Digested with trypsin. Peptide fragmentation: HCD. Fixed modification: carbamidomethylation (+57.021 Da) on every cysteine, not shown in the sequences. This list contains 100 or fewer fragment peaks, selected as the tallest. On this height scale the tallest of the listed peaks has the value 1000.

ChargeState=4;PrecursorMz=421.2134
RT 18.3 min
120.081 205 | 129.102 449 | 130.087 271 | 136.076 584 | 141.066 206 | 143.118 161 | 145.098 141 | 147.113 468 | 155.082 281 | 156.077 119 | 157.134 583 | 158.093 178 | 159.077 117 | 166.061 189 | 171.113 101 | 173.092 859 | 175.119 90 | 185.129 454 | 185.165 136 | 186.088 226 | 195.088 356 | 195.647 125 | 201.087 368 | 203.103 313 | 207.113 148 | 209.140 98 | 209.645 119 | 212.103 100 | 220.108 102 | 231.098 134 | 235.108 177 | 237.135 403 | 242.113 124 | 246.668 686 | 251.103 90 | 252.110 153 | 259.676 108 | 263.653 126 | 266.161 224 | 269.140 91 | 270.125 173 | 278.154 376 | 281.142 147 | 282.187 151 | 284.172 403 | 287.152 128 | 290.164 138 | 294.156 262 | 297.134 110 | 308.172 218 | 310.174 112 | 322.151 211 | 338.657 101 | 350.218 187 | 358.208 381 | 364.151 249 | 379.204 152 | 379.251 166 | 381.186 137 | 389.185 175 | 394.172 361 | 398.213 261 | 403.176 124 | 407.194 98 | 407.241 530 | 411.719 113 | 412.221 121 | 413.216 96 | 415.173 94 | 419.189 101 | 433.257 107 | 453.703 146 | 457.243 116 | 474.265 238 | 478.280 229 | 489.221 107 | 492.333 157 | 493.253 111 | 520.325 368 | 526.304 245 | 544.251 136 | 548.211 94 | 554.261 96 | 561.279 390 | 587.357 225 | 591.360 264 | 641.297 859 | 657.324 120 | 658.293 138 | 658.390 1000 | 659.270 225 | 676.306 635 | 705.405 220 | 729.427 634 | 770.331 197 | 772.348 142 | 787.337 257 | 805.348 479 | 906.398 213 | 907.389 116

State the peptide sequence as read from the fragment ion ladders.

With m/z 421.2134 and charge 4+, the precursor has a neutral mass of 1680.824 Da.

y series from the C-terminal end, starting value H2O + H+ (19.018):
y1 147.113: +128.095 = K
y2 284.172: +137.059 = H
y3 398.213: +114.041 = N
y4 561.279: +163.066 = Y
y5 676.306: +115.027 = D
y6 805.348: +129.042 = E
y7 906.398: +101.050 = T
Subtract the last y ion from the whole peptide (MH+): 775.43 = a stretch of undetermined residues

b-ion ladder, read starting at the N-terminus, from a single proton (1.007):
b 350.218: +349.211 = a stretch of undetermined residues
b 407.241: +57.023 = G
b 520.325: +113.084 = L/I
b 591.360: +71.035 = A
b 705.405: +114.045 = N

Across the two ladders, b 705.405 to the complement of y 906.398: 71.04 = A

These singly charged ions give only part of the sequence: {349.211}GLANATEDYNHK. I and L are not distinguished.

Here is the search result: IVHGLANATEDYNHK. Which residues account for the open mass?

349.211 Da is IVH, whose residues add up to 349.211.
Peptide mass: 1680.822 Da (calculated).

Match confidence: almost certain, 99%
Explained peaks:
- 147.113: y1
- 284.172: y2
- 398.213: y3
- 561.279: y4
- 281.142: y4(2+)
- 676.306: y5
- 338.657: y5(2+)
- 805.348: y6
- 403.176: y6(2+)
- 906.398: y7
- 453.703: y7(2+)
- 489.221: y8(2+)
- 350.218: b3
- 407.241: b4
- 520.325: b5
- 591.360: b6
- 705.405: b7
- 129.102: y1-H2O
- 130.087: y1-NH3
- 266.161: y2-H2O
- 381.186: y3-NH3
- 544.251: y4-NH3
- 658.293: y5-H2O
- 659.270: y5-NH3
- 787.337: y6-H2O
- 394.172: y6-H2O(2+)
- 185.165: a2
- 492.333: a5
- 294.156: int(VHG)
- 308.172: int(HGL)
- 415.173: int(YNH)
- 136.076: imm Y